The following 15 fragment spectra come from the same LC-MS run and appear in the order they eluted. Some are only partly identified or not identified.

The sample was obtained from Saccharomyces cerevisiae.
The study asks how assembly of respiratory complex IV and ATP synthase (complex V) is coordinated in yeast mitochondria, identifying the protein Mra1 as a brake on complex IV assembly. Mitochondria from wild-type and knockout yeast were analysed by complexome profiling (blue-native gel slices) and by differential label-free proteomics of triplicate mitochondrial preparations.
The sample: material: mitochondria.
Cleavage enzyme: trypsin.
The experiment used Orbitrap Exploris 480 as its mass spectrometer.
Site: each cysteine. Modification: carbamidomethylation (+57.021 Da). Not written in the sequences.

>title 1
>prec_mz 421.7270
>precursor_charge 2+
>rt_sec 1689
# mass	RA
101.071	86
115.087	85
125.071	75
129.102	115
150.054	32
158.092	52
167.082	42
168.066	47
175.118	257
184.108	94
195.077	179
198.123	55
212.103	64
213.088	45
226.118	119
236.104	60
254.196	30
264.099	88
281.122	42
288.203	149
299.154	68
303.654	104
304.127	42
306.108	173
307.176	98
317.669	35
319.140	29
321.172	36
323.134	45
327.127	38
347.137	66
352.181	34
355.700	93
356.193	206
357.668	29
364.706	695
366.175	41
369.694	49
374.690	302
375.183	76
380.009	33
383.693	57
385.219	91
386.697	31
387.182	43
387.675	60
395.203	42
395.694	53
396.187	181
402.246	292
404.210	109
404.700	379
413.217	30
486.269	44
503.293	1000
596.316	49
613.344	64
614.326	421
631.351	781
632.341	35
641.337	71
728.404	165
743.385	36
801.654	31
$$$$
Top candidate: NPQTNLR
Assignment confidence: 99%
Precursor error: -1.4 ppm; Bond coverage: 6 of 6; Order taken from the database: none
Fragment matches: 101.071 imm. Q | 158.092 y_1-NH3 | 175.118 y_1 | 184.108 a_2 | 195.077 b_2-NH3 | 198.123 internal PQ-CO | 212.103 b_2 | 226.118 internal PQ | 288.203 y_2 | 307.176 y_5-H2O(2+) | 323.134 b_3-NH3 | 355.700 y_6-H2O(2+) | 356.193 y_6-NH3(2+) | 364.706 y_6(2+) | 385.219 y_3-NH3 | 402.246 y_3 | 413.217 prec-NH3(2+) | 486.269 y_4-NH3 | 503.293 y_4 | 613.344 y_5-H2O | 614.326 y_5-NH3 | 631.351 y_5 | 728.404 y_6

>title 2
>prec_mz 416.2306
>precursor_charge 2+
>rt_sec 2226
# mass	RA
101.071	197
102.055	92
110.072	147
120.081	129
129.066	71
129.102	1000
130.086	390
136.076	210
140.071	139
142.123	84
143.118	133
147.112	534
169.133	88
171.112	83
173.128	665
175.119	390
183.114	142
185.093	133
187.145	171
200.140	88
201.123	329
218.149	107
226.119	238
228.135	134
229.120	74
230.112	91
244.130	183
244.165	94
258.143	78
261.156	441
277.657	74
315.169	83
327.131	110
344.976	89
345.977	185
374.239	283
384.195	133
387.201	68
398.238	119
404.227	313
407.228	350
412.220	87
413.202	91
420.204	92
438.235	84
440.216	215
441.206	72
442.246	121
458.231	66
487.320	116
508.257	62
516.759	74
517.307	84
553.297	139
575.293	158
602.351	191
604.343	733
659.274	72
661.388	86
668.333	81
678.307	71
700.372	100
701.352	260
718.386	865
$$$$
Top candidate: QTDIINK
Assignment confidence: 90%
Precursor error: -3.8 ppm; Bond coverage: 5 of 6; Order taken from the database: Q1-T2
Fragment matches: 101.071 a_1 | 129.102 y_1-H2O | 130.086 y_1-NH3 | 147.112 y_1 | 230.112 b_2 | 244.130 y_2-NH3 | 244.165 y_4(2+) | 261.156 y_2 | 327.131 b_3-H2O | 374.239 y_3 | 407.228 prec-H2O(2+) | 440.216 b_4-H2O | 487.320 y_4 | 553.297 b_5-H2O | 602.351 y_5

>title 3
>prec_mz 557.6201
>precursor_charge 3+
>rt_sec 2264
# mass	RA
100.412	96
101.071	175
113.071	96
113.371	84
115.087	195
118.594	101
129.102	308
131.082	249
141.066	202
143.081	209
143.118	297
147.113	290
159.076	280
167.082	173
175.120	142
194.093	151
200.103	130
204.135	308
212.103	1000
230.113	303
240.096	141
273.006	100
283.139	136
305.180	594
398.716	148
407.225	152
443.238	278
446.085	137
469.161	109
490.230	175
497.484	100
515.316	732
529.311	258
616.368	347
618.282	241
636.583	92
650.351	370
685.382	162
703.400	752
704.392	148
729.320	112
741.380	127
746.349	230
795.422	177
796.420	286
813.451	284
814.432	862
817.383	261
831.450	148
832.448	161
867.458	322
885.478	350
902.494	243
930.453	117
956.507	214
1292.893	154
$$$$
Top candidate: unknown

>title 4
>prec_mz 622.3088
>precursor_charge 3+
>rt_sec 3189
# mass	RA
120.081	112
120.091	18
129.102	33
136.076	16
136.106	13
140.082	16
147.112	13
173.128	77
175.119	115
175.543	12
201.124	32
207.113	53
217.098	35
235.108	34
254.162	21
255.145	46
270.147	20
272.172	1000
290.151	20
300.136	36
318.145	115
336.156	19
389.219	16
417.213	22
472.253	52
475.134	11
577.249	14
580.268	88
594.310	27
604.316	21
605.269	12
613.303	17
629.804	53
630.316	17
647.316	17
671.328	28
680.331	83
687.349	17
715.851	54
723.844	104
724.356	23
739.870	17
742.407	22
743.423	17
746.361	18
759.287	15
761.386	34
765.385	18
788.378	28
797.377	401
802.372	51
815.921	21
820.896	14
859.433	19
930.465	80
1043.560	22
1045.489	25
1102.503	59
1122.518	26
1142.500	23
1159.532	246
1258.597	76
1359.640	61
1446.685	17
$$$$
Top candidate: FSTVGGDKGSADTVRDPR
Assignment confidence: 99%
Precursor error: -1.6 ppm; Bond coverage: 9 of 17; Order taken from the database: G6-D12, T13-R15
Fragment matches: 120.081 imm. F | 173.128 internal TV-CO | 175.119 y_1 | 201.124 internal TV | 207.113 a_2 | 217.098 b_2-H2O | 235.108 b_2 | 254.162 y_2-H2O | 255.145 y_2-NH3 | 272.172 y_2 | 318.145 b_3-H2O | 336.156 b_3 | 417.213 b_4-H2O | 472.253 internal DTVR | 687.349 y_13(2+) | 715.851 y_14(2+) | 739.870 b_15(2+) | 743.423 y_6 | 765.385 y_15(2+) | 788.378 b_16-H2O(2+) | 797.377 b_16(2+) | 815.921 y_16(2+) | 859.433 y_17(2+) | 1122.518 b_12

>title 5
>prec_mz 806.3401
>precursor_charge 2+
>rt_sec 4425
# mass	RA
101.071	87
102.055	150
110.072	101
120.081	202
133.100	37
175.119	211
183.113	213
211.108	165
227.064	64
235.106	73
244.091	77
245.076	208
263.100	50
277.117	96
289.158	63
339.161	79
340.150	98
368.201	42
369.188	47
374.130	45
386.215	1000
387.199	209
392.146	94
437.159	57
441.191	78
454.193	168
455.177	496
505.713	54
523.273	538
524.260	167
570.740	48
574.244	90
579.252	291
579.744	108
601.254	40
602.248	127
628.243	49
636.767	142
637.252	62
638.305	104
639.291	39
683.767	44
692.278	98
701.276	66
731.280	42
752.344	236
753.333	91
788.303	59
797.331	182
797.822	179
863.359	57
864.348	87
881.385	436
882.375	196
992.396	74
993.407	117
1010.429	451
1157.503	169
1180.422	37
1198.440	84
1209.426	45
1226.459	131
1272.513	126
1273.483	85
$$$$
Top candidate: unknown

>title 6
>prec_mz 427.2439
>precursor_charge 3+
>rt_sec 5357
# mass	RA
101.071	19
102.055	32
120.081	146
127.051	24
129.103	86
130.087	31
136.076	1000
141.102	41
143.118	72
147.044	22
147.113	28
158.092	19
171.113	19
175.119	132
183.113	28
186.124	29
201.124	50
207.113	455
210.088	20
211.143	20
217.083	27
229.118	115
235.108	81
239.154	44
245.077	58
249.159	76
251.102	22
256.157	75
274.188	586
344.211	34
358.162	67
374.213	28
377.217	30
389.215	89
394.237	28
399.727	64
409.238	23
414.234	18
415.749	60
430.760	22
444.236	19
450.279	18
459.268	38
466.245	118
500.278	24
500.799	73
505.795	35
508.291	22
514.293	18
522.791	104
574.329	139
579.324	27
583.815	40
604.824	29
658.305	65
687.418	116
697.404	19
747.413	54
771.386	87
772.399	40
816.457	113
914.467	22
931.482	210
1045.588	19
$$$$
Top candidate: not identified

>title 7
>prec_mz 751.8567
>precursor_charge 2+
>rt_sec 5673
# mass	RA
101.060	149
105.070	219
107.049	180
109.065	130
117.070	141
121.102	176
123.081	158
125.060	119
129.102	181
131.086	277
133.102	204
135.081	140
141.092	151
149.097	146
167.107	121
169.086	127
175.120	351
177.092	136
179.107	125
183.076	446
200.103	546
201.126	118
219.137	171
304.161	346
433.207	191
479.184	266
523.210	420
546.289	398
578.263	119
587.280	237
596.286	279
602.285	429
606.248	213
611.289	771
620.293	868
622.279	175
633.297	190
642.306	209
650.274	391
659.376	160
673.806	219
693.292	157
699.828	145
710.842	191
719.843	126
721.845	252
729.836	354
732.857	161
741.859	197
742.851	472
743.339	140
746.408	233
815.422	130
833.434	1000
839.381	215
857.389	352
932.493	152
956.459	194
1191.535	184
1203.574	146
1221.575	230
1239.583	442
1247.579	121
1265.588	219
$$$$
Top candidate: no peptide assigned

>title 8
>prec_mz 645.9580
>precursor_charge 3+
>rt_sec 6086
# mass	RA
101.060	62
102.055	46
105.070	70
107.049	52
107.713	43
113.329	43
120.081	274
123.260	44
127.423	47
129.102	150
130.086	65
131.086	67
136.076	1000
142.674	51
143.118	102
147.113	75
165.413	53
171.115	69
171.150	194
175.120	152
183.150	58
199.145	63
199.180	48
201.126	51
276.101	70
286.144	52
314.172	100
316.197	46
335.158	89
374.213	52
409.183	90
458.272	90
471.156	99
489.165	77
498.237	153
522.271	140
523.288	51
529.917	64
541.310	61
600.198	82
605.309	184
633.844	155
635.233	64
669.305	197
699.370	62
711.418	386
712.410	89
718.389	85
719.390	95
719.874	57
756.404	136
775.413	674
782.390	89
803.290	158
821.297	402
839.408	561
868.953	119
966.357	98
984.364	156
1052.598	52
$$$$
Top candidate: unassigned

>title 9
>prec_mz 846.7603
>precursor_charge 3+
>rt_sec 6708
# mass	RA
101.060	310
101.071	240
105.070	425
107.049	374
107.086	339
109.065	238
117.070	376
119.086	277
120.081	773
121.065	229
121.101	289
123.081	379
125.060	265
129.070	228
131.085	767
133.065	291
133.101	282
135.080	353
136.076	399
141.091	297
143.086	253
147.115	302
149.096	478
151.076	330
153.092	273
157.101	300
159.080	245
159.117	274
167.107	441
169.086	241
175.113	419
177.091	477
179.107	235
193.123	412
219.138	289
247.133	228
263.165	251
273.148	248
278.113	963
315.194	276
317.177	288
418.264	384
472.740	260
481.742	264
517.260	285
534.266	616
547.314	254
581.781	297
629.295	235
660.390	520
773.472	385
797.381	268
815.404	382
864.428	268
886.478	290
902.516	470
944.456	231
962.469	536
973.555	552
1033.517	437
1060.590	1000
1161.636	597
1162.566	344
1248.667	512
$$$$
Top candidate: no confident match

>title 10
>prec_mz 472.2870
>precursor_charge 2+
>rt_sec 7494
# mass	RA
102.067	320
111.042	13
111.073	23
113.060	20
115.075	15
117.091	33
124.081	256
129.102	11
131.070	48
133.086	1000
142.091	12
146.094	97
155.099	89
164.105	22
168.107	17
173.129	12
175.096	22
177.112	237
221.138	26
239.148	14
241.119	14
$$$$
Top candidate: unknown

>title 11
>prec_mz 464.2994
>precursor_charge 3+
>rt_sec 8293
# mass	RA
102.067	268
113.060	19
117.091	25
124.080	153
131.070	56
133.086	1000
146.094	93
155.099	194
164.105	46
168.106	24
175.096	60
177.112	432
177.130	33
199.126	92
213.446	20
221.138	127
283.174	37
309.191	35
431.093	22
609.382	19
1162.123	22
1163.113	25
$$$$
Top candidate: unassigned

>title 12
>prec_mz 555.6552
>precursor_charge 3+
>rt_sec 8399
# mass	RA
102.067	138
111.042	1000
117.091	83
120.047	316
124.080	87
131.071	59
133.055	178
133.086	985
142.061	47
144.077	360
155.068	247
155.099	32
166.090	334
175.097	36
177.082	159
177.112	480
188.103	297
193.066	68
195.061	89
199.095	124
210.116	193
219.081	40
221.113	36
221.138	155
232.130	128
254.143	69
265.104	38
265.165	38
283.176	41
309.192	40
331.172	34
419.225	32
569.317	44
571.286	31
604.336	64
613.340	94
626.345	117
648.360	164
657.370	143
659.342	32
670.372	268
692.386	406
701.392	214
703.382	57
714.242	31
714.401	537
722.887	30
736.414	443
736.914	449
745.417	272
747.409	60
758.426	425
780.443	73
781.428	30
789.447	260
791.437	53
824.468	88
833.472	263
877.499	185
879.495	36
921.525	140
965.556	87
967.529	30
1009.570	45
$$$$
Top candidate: unassigned

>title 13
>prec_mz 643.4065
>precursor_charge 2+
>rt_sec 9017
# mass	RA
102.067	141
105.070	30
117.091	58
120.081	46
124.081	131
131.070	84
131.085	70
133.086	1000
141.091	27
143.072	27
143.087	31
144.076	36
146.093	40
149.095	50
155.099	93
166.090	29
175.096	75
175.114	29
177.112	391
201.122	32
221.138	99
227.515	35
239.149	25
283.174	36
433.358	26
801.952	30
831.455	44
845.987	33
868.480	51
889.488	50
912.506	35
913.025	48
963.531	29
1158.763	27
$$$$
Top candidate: none found

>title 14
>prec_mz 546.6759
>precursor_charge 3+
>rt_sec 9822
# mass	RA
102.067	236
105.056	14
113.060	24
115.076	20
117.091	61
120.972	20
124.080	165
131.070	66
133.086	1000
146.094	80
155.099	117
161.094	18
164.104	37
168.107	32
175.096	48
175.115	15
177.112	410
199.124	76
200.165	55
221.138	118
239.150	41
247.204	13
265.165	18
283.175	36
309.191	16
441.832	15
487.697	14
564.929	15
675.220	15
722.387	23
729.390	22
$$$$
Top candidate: none found

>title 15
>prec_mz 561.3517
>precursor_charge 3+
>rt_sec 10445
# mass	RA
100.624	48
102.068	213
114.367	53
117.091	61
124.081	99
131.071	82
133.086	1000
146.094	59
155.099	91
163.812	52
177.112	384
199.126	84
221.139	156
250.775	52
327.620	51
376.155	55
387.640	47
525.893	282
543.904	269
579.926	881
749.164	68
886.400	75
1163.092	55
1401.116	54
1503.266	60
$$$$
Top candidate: no peptide assigned